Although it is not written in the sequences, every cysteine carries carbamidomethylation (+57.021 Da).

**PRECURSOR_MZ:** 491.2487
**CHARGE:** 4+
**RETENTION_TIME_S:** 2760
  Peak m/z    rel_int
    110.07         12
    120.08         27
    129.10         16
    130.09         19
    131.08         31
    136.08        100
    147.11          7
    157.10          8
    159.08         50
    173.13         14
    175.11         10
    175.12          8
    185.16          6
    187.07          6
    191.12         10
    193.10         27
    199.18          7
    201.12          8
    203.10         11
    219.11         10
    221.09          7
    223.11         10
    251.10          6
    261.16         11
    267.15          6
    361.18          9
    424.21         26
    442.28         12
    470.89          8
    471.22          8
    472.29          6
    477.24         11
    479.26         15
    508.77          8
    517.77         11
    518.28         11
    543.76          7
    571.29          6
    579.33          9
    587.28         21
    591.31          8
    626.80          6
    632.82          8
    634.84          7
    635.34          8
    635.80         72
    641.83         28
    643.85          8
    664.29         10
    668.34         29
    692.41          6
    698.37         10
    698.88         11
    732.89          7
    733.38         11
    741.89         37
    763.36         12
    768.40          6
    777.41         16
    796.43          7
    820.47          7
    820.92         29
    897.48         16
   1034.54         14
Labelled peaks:
mz,ion
147.11,y1 +K
261.16,y3 +GG
131.08,y3²⁺
571.29,y5 +FY
668.34,y6 +P
897.48,y8 +TK
1034.54,y9 +H
517.77,y9²⁺
591.31,y10²⁺ +F
641.83,y11²⁺ +T
698.37,y12²⁺ +I
741.89,y13²⁺ +S
777.41,y14²⁺ +A
820.92,y15²⁺ +S
159.08,b2 +TG
129.10,y1-H2O
130.09,y1-NH3
508.77,y9-H2O²⁺
632.82,y11-H2O²⁺
732.89,y13-H2O²⁺
733.38,y13-NH3²⁺
768.40,y14-H2O²⁺
763.36,b8-H2O
173.13,internal-SI-CO
193.10,internal-GY-CO
201.12,internal-SI
221.09,internal-GY
223.11,internal-YS-CO
251.10,internal-YS
110.07,immonium H
120.08,immonium F
136.08,immonium Y
518.28,y9²⁺ 13C
698.88,y12²⁺ 13C
Interpretation: TGYSASITFHTKPFYGGK - 0.99
Modified residues: none
Elemental formula: C92H132N22O26
Monoisotopic mass: 1960.9683 Da
Cleavages seen: 13 of 17
Protein: Oxysterol-binding protein-related protein 11 (OSBPL11, Q9BXB4)
Observed mass: 1960.966 Da

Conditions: The sample was sourced from Homo sapiens. The enzyme used for digestion was trypsin. Fragmentation by HCD.